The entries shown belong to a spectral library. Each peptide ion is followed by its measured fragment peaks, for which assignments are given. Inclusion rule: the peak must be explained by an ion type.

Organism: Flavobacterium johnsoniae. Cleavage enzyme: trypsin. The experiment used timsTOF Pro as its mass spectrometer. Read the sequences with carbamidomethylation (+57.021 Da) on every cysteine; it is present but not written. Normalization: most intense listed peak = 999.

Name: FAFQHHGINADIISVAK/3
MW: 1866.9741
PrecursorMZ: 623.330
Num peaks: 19
218.148 61 y2
404.252 108 y4
413.195 60 b7(2+)
469.737 103 b8(2+)
517.334 85 y5
617.666 65 precursor-NH3(3+)
687.876 129 y13(2+)
745.449 150 y7
751.910 82 y14(2+)
816.477 50 y8
860.962 260 y16(2+)
930.528 84 y9
938.458 90 b8
1052.508 196 b9
1351.661 168 b12
1485.784 182 y14-NH3
1533.769 105 b14-H2O
1649.889 517 y15
1867.983 999 precursor
Assignment confidence: 99%